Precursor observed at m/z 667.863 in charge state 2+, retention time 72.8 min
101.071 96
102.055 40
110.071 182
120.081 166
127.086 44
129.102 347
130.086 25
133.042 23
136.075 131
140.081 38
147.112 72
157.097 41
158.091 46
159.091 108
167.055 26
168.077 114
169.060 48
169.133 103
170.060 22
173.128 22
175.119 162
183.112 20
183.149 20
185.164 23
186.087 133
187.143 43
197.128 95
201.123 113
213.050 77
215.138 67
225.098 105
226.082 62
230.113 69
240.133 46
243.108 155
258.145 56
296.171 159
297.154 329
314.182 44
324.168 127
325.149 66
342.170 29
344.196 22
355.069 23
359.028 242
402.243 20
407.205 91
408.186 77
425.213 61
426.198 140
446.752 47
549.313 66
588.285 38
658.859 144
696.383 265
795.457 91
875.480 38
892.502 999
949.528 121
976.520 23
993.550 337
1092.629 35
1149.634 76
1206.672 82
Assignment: QGGVTPVFFNIR
Certainty: 0.99
Other contenders: none
Mods: none
Matched intensity: 68%
Cleavages seen: 10 of 11
Taxon: Dreissena polymorpha
Neutral mass: 1333.711 Da
Fragment ions:
* 101.07 = a1
* 120.08 = immonium F
* 129.10 = int. GV-CO
* 157.10 = int. GV
* 158.09 = a2
* 168.08 = b2-H2O
* 169.06 = b2-NH3
* 169.13 = int. PV-CO
* 173.13 = int. VT-CO
* 175.12 = y1
* 183.11 = int. VT-H2O
* 186.09 = b2
* 197.13 = int. PV
* 201.12 = int. VT
* 225.10 = b3-H2O
* 226.08 = b3-NH3
* 240.13 = int. GVT-H2O
* 243.11 = b3
* 258.15 = int. GVT
* 324.17 = b4-H2O
* 325.15 = b4-NH3
* 344.20 = int. PVF
* 402.24 = y3
* 425.21 = b5-H2O
* 426.20 = b5-NH3
* 446.75 = y7++
* 549.31 = y4
* 658.86 = precursor-H2O++
* 696.38 = y5
* 795.46 = y6
* 875.48 = y7-NH3
* 892.50 = y7
* 976.52 = y8-NH3
* 993.55 = y8
* 1092.63 = y9
* 1149.63 = y10
* 1206.67 = y11

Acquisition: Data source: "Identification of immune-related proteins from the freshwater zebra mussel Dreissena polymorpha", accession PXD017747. The sample was taken from Dreissena polymorpha. Proteins were proteolysed with trypsin. Measured on Q Exactive HF.